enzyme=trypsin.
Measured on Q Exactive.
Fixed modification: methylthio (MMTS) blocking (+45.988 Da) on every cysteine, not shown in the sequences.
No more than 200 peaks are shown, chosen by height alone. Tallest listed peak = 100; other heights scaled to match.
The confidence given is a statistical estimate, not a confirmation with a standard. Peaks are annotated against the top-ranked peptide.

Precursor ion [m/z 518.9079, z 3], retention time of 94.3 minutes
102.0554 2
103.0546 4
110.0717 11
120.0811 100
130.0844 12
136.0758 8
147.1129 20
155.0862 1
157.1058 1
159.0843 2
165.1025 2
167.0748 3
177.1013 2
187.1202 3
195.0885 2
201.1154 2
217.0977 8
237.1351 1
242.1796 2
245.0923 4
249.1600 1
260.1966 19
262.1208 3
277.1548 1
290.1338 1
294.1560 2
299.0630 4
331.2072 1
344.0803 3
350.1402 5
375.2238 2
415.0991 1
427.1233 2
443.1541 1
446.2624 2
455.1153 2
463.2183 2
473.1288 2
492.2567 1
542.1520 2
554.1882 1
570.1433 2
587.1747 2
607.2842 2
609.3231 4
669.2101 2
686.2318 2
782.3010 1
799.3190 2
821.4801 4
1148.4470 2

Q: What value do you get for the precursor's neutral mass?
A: That works out to 1553.702 Da: (m/z − 1.00728) × 3.

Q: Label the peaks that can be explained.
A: 102.0554 imm E | 110.0717 imm H | 120.0811 imm F | 130.0844 y1-NH3 | 136.0758 imm Y | 147.1129 y1 | 195.0885 internal GH | 237.1351 internal HV | 245.0923 b2-NH3 | 249.1600 internal LY-CO | 260.1966 y2 | 262.1208 b2 | 277.1548 internal LY | 294.1560 internal GHV | 375.2238 y3 | 443.1541 internal CGHV | 446.2624 y4 | 463.2183 internal LYAD | 473.1288 internal ECGH | 609.3231 y5 | 821.4801 y7

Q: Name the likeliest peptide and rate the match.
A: FNECGHVLYADIK
ID confidence: firm, 99%

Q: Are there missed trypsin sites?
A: There are none.